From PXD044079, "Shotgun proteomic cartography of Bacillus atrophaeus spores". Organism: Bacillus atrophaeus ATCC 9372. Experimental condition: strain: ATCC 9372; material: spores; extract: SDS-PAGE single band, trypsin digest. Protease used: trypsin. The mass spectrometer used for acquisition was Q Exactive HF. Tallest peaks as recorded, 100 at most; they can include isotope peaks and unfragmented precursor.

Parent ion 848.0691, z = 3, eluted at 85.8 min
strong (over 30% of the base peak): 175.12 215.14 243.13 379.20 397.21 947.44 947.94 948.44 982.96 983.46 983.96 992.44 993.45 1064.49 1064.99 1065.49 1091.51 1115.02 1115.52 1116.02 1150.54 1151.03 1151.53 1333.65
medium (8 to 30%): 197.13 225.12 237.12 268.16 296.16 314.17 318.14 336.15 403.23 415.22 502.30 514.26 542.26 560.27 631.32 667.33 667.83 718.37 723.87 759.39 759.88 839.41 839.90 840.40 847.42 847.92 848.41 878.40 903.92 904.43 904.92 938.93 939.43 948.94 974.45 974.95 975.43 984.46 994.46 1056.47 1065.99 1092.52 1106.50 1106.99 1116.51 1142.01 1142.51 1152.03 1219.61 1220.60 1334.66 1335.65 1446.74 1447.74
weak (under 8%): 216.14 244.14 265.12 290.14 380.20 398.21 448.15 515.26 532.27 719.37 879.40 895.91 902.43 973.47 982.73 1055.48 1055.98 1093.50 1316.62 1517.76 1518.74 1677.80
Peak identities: y1 +R (175.12), y2 +D (290.14), y3 +L (403.23), y4 +V (502.30), y6 +SE (718.37), y7 +C(cam) (878.40), y8 +N (992.44), y9 +V (1091.51), y10 +K (1219.61), y11 +N (1333.65), y11 2+ (667.33), y12 +I (1446.74), y12 2+ (723.87), y13 +A (1517.76), y13 2+ (759.39), y14 +C(cam) (1677.80), y14 2+ (839.41), y15 2+ +E (903.92), y16 2+ +S (947.44), y17 2+ +A (982.96), y18 2+ +Y (1064.49), y19 2+ +T (1115.02), y20 2+ +A (1150.54), b2 +EL (243.13), b3 +A (314.17), b4 +T (415.22), y8-NH3 (975.43), y11-NH3 (1316.62), y16-NH3 2+ (938.93), y17-NH3 2+ (974.45), y18-H2O 2+ (1055.48), y19-NH3 2+ (1106.50), y20-NH3 2+ (1142.01), b2-H2O (225.12), b3-H2O (296.16), b4-H2O (397.21), b5-H2O (560.27), a2 (215.14), internal TY-CO (237.12), internal TY (265.12), internal ATY-H2O (318.14), internal ATY (336.15), internal ASEC(cam) (448.15), a2 isotope (216.14), b2 isotope (244.14), b4-H2O isotope (398.21), y6 isotope (719.37), y7 isotope (879.40), y15 2+ isotope (904.43), y16-NH3 2+ isotope (939.43), y16 2+ isotope (947.94), y16 2+ 2nd isotope (948.44), y16 2+ 3rd isotope (948.94), y17-NH3 2+ isotope (974.95), y17 2+ isotope (983.46), y17 2+ 2nd isotope (983.96), y17 2+ 3rd isotope (984.46), y8 isotope (993.45), y8 2nd isotope (994.46), y18-H2O 2+ isotope (1055.98), y18-H2O 2+ 2nd isotope (1056.47), y18 2+ isotope (1064.99), y18 2+ 2nd isotope (1065.49), y18 2+ 3rd isotope (1065.99), y9 isotope (1092.52), y19 2+ isotope (1115.52), y19 2+ 2nd isotope (1116.02), y19 2+ 3rd isotope (1116.51), y20-NH3 2+ isotope (1142.51), y20 2+ isotope (1151.03), y20 2+ 2nd isotope (1151.53), y20 2+ 3rd isotope (1152.03), y11 isotope (1334.66), y11 2nd isotope (1335.65), y12 isotope (1447.74)
Putative peptide: ELATYASEC(cam)AINKVNC(cam)SEVLDR
Confidence in the match: 0.99
Other contenders: none
Modifications: carbamidomethylation on C9 and carbamidomethylation on C16
Calculated monoisotopic mass: 2541.1839 Da
Precursor error: +0.6 ppm
Cleavages seen: 19 of 21
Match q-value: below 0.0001
Protein match: Acyl-CoA dehydrogenase (BATR1942_02810, A0ABM5LUK9)
Protein's organism: Bacillus atrophaeus
Measured neutral mass: 2541.185 Da
Residues whose order the peaks leave open: E1-L2, S17-E18